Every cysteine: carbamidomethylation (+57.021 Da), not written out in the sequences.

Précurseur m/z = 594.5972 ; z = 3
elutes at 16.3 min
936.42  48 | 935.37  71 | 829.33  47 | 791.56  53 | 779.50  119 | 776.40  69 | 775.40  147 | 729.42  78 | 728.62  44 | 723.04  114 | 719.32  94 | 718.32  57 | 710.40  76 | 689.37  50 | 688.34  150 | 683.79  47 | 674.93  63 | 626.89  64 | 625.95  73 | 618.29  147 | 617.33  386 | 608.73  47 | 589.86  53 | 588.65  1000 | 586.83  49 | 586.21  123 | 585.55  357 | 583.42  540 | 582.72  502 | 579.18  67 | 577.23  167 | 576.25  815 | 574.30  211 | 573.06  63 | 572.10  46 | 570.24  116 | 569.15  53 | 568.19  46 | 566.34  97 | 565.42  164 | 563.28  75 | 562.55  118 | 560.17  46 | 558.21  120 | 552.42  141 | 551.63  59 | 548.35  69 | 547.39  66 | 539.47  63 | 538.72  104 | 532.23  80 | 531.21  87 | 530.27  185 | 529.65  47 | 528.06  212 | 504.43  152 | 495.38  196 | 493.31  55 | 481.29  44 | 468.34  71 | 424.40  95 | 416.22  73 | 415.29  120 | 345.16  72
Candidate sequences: {"EAHGHWECSASNAVAR": 0.99}
Elemental formula: C73H108N26O25S
Monoisotopic mass: 1780.7700 Da
Precursor error: -0.1 ppm
Matched intensity: 51%
Backbone bonds with an ion: 11 of 15
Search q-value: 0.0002
Observed mass: 1780.770 Da
Ion assignments: 345.16 y3 | 530.27 y5 | 617.33 y6 | 688.34 y7 | 775.40 y8 | 935.37 y9 | 468.34 y9 2+ | 625.95 y11 2+ | 723.04 y13 2+ | 791.56 y14 2+ | 528.06 y14 3+ | 718.32 b6 | 424.40 b7 2+ | 504.43 b8 2+ | 583.42 b10 2+ | 683.79 b12 2+ | 719.32 b13 2+ | 829.33 b7-H2O | 495.38 b8-H2O 2+ | 538.72 b9-H2O 2+ | 574.30 b10-H2O 2+ | 588.65 parent-H2O 3+ | 531.21 y5 isotope | 618.29 y6 isotope | 689.37 y7 isotope | 776.40 y8 isotope | 936.42 y9 isotope

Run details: Sample details: run type: standard; material: synthetic tryptic peptide pool. Precursors were fragmented using CID; instrument: Orbitrap Fusion ETD. Fragments were measured at unit resolution, so match them within 0.5 m/z. The sample consists of synthetic peptides.